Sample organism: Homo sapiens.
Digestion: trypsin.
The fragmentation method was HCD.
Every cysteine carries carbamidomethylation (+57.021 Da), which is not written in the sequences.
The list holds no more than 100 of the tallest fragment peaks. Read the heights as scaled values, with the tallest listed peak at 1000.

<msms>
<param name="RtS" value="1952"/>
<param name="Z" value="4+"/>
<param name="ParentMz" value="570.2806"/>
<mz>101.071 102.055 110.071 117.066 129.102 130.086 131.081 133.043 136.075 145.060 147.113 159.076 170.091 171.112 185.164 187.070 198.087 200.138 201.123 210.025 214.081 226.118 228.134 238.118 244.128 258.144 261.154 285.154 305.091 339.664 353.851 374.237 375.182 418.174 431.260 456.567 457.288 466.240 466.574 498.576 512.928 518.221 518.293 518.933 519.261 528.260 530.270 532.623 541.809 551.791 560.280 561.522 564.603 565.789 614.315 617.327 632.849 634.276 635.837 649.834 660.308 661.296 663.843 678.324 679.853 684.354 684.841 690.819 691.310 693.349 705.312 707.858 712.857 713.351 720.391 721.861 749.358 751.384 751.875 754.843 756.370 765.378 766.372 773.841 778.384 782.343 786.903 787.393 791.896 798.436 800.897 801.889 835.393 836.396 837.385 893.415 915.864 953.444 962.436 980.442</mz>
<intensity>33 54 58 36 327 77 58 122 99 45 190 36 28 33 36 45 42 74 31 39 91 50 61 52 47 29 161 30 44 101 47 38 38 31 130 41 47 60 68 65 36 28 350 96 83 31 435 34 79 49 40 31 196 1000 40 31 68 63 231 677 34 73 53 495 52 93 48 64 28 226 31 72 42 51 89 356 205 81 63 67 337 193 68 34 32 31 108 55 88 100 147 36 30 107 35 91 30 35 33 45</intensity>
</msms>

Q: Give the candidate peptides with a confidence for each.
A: IVRSSGGRMDAPASGSACSGLNK (0.99)

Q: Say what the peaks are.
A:
565.789 → b(11)^2
649.834 → b(13)^2
678.324 → y(6)
530.270 → b(10)^2
721.861 → b(15)^2
518.293 → y(5)
756.370 → b(16)-H2O^2
129.102 → y(1)-H2O
693.349 → b(14)^2
749.358 → y(7)
765.378 → b(16)^2
147.113 → y(1)
261.154 → y(2)
800.897 → b(17)^2
431.260 → y(4)
133.043 → imm C(cam)
836.396 → y(8)
339.664 → y(6)^2
684.354 → b(14)-H2O^2
893.415 → y(9)
791.896 → b(17)-H2O^2
130.086 → y(1)-NH3
200.138 → internal LN-CO
661.296 → y(6)-NH3
228.134 → internal LN
131.081 → y(2)^2
713.351 → b(15)-NH3^2
684.841 → b(14)-NH3^2
353.851 → b(10)^3
244.128 → y(2)-NH3
187.070 → internal DA
980.442 → y(10)
145.060 → internal SG
305.091 → internal CSG
712.857 → b(15)-H2O^2
614.315 → b(12)^2
375.182 → y(7)^2
374.237 → y(3)
185.164 → a(2)
117.066 → internal SG-CO
159.076 → internal AS
660.308 → y(6)-H2O
171.112 → internal GL
962.436 → y(10)-H2O
418.174 → internal CSGL
285.154 → internal GLN
258.144 → internal SGL

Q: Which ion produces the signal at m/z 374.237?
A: m/z 374.237 represents y(3), namely the last 3 residues (LNK), charge 1+.